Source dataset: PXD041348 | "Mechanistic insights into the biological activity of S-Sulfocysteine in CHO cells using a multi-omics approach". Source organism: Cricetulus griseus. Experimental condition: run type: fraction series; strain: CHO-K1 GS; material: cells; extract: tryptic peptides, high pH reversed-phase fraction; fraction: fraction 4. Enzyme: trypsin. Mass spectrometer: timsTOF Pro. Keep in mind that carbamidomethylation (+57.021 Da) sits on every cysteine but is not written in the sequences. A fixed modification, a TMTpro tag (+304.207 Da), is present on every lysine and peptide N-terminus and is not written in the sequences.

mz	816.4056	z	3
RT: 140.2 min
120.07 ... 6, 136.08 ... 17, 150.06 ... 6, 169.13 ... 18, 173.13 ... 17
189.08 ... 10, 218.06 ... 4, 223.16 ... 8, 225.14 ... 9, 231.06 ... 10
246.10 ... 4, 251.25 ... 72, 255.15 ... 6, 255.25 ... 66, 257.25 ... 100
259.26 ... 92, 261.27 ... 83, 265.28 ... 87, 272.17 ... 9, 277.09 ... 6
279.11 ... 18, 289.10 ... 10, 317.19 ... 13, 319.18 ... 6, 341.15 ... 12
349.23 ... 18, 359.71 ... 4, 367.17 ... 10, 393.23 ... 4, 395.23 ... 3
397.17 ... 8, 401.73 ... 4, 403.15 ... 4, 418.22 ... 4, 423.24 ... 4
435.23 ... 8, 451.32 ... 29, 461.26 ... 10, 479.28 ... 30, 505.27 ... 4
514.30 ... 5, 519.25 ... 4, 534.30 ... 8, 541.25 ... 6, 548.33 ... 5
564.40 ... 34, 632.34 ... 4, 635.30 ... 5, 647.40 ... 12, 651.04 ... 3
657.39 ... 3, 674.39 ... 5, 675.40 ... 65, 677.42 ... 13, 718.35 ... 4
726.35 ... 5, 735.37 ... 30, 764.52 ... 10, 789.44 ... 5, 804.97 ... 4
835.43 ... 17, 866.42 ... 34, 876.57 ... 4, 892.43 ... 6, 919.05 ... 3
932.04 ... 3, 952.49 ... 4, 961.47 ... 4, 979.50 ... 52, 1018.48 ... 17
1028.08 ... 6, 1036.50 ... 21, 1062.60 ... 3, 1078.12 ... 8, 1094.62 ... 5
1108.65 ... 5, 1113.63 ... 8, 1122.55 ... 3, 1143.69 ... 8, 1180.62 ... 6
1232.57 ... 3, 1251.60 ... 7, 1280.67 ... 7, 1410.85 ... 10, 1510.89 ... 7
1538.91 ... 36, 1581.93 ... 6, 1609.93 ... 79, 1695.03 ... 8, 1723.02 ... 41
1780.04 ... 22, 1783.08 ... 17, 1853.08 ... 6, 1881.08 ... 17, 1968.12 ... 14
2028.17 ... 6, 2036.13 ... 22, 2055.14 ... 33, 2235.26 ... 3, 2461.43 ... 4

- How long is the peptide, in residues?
  Length: 20 residues.

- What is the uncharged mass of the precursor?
  The neutral mass is 2446.195 Da, from (m/z − 1.00728) × 3.

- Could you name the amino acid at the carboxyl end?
  R, arginine.

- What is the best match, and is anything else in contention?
  SSPVCGSGMTSLLMNSVYPR (prob. 99%)

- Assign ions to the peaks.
  272.17 y2 | 435.23 y3 | 534.30 y4 | 735.37 y6 | 866.42 y7 | 1280.67 y11 | 479.28 b2 | 675.40 b4 | 835.43 b5 | 892.43 b6 | 1036.50 b8 | 255.15 y2-NH3 | 718.35 y6-NH3 | 726.35 y13-NH3^2 | 461.26 b2-H2O | 657.39 b4-H2O | 961.47 b7-H2O | 1018.48 b8-H2O | 548.33 a3 | 647.40 a4 | 136.08 immonium Y
Probable second peptide in the scan: EVANAVVRPLGQALGTSSVAGSESLLK/4 at m/z 816.22, with 451.32 y1 | 564.40 y2 | 764.52 y4 | 789.44 b5 | 1108.65 y8 | 1609.93 b13 | 1723.02 b14 | 1780.04 b15 | 1881.08 b16 | 1968.12 b17 | 2055.14 b18